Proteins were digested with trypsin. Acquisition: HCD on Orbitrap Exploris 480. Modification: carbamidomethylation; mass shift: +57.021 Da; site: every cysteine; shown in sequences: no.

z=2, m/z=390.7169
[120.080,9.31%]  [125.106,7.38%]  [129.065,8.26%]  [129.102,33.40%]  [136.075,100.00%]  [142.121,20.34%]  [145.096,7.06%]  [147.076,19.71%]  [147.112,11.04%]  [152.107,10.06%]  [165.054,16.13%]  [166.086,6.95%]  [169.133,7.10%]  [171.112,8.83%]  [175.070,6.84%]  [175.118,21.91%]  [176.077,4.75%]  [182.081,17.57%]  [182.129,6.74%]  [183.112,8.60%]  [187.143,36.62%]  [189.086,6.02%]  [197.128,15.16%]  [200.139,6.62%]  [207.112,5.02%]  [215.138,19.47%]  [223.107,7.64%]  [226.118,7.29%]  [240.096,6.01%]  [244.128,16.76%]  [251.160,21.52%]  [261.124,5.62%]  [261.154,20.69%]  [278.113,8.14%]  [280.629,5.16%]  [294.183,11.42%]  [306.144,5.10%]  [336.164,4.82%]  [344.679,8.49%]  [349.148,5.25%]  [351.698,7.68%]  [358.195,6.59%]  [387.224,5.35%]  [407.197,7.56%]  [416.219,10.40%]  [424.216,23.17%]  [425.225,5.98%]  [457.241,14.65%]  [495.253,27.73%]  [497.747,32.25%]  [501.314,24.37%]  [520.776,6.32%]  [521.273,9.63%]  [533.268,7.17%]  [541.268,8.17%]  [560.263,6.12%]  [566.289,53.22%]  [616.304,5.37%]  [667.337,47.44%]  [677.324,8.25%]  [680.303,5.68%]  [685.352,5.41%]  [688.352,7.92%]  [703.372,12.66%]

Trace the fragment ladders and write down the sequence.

The precursor appears at m/z 390.7169 with charge 2+; its neutral mass is 779.419 Da.

Start at 19.018 (water plus a proton) and follow the y series from the C-terminus:
y1 147.112: +128.094 = K
y2 261.154: +114.042 = N
y3 424.216: +163.062 = Y
y4 495.253: +71.037 = A
y5 566.289: +71.036 = A
y6 667.337: +101.048 = T
How far from the last y ion to MH+? 113.09 = L/I

Matched to LTAAYNK, 779.418 Da calc. The mass differences alone cannot distinguish L from I.

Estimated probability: 99%
Fragment annotation:
| m/z | ion |
|---|---|
| 129.102 | y1-H2O+ |
| 136.075 | imm Y |
| 147.112 | y1+ |
| 187.143 | a2+ |
| 197.128 | b2-H2O+ |
| 215.138 | b2+ |
| 244.128 | y2-NH3+ |
| 261.154 | y2+ |
| 278.113 | int(YN) |
| 306.144 | int(AAY) |
| 349.148 | int(AYN) |
| 424.216 | y3+ |
| 495.253 | y4+ |
| 566.289 | y5+ |
| 616.304 | b6-H2O+ |
| 667.337 | y6+ |